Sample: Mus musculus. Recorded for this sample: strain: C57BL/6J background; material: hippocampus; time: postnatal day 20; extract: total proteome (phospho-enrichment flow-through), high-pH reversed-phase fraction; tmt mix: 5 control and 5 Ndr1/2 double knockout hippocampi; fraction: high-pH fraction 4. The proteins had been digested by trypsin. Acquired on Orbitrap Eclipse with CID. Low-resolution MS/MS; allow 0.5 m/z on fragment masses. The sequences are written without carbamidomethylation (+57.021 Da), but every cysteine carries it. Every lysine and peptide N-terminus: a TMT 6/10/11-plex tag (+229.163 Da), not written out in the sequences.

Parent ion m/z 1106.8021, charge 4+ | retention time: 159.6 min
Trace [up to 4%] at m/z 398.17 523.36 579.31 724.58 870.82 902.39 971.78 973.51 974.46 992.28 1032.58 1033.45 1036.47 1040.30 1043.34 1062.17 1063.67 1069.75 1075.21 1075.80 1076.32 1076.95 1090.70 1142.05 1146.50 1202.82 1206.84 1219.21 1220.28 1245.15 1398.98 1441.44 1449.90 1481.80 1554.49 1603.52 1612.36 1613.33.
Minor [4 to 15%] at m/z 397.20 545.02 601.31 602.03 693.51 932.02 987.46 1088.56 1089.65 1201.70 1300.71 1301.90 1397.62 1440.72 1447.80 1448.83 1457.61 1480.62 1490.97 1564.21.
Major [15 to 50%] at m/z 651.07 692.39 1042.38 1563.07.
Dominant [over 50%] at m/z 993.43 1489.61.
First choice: WYIPLADLVFPSPEESEASPQVHPFPDHELEDM[Oxidation]K, 0.99
Mods: oxidation on M33
Formula: C198[13C]8H301N43[15N]2O61S
Calculated mass: 4423.1764 Da
Precursor mass error: +0.6 ppm
Intensity explained: 79%
Neutral mass: 4423.179 Da
Peaks accounted for: {"b2": 579.31, "b8++": 601.31, "b9++": 651.07, "b3": 692.39, "b3 M+1": 693.51, "y22+++": 932.02, "b6": 973.51, "y24+++": 993.43, "y15++": 1032.58, "y25+++": 1042.38, "y26+++": 1075.21, "b7": 1088.56, "b7 M+1": 1089.65, "b8": 1201.70, "b8 M+1": 1202.82, "y31+++": 1245.15, "b9": 1300.71, "b9 M+1": 1301.90, "y22++": 1397.62, "y23++": 1440.72, "b10": 1447.80, "b10 M+1": 1448.83, "y24++": 1489.61, "y25++": 1563.07, "y26++": 1612.36}